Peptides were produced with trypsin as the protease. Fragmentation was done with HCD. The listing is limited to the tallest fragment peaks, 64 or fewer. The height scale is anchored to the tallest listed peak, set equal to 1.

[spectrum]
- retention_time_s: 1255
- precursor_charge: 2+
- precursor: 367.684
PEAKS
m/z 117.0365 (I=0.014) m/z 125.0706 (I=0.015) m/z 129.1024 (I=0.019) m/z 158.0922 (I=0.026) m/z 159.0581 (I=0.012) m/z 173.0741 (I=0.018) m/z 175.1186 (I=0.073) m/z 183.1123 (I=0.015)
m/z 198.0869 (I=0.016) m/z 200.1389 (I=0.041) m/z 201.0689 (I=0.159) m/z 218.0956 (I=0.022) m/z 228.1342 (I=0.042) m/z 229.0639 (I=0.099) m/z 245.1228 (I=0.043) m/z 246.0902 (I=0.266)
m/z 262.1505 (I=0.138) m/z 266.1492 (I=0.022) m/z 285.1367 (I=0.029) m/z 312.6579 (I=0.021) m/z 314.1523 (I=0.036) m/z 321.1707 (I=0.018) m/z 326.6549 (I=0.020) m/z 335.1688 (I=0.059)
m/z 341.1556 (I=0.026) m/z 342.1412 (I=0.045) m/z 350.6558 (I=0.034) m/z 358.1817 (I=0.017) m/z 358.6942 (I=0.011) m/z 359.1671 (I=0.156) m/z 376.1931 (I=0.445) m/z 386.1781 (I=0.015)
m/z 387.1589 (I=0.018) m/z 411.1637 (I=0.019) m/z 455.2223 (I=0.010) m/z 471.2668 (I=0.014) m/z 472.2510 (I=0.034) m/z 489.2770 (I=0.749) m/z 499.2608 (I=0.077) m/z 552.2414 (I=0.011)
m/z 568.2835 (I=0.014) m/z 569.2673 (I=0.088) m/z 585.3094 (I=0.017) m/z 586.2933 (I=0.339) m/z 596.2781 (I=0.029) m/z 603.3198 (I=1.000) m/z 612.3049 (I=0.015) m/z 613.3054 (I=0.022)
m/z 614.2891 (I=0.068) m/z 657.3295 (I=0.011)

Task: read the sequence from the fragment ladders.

Precursor (2+) at m/z 367.684: neutral mass 733.353 Da.

y ladder, read from the C-terminal end, beginning with water plus a proton (19.018):
y1 175.1186: +156.1008 = R
y2 262.1505: +87.0319 = S
y3 376.1931: +114.0426 = N
y4 489.2770: +113.0839 = L/I
y5 603.3198: +114.0428 = N
From the last y ion to the intact peptide (MH+): 131.04 = M

MNINSR is the matched peptide, and its calculated mass is 733.354 Da. Caveat: nothing in these steps tells L from I.

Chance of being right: 99%
Interpreted peaks:
ion	m/z
y1-17	158.0922
y1	175.1186
int(NI-28)	200.1389
a2	218.0956
int(NI)	228.1342
b2-17	229.0639
y2-17	245.1228
b2	246.0902
y2	262.1505
y3-18	358.1817
p-17^2	359.1671
y3	376.1931
y4-18	471.2668
y4-17	472.2510
y4	489.2770
y5-18	585.3094
y5-17	586.2933
y5	603.3198